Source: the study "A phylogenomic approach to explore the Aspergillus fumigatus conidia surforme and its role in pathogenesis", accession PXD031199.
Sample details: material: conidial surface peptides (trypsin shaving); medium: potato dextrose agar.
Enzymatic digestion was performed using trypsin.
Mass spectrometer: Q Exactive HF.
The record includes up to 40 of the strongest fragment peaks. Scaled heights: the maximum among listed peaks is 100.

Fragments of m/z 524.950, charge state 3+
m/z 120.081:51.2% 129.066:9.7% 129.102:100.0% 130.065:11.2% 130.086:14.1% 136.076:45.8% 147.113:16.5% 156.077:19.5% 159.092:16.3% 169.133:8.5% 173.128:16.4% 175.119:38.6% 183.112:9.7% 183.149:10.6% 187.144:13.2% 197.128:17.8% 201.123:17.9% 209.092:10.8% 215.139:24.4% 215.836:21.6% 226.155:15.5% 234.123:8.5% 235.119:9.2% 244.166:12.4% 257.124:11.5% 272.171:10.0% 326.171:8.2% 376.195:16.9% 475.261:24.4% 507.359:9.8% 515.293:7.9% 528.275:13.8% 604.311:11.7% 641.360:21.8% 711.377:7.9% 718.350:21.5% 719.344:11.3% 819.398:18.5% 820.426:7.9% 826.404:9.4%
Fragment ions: 175.119 y1, 272.171 a3, 376.195 y3, 475.261 y4, 528.275 b5, 604.311 y5, 641.360 b6, 718.350 y6, 819.398 y7
Top hit: NKGIDIITNEVSNR
How sure: confident, 99%
Mods: none | Molecular formula: C65H113N21O24 | Share of listed intensity explained: 24% | Cleavages seen: 8 of 13 | Neutral mass: 1571.828 Da | Order not shown by the fragments: N1-D5, S12-N13